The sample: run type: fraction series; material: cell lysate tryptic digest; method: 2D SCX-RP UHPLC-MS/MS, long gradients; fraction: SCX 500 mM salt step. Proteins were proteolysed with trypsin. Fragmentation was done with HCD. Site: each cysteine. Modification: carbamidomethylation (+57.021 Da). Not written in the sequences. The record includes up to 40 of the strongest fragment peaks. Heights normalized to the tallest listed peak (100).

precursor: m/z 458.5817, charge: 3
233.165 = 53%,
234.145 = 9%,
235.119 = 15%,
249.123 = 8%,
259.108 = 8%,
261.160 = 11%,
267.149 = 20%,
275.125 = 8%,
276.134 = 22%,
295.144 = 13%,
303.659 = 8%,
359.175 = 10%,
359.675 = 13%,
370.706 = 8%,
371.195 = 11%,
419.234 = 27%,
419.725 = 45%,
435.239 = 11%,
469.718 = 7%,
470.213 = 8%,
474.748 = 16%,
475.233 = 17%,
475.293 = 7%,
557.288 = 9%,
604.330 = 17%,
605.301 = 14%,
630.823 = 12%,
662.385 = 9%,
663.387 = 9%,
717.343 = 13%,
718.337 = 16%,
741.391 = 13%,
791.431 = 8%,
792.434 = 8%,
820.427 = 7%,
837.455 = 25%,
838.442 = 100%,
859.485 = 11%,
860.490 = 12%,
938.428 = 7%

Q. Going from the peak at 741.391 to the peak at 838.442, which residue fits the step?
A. The two peaks differ by 97.051; this matches proline (P), residue mass 97.053.

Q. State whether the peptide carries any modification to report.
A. Yes (deamidation on Q7).

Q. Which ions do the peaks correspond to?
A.
234.145  y_2 +SK
475.293  y_5 +AGL
604.330  y_6 +Q(deam)
741.391  y_7 +H
371.195  y_7++
838.442  y_8 +P
419.725  y_8++
557.288  y_10++ +FQ
630.823  y_11++ +F
261.160  b_2 +LF
820.427  y_8-H2O
474.748  y_9-H2O++
605.301  b_11-H2O++
233.165  a_2
235.119  int(PH)
267.149  int(FF-CO)
276.134  int(FQ)
295.144  int(FF)

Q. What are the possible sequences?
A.
#1 LFFQPHQ(deam)AGLSK | 0.99

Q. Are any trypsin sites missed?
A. No missed cleavages.

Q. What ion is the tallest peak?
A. At m/z 838.442 the ion is y_8, which denotes the last 8 residues (PHQAGLSK), charge 1+.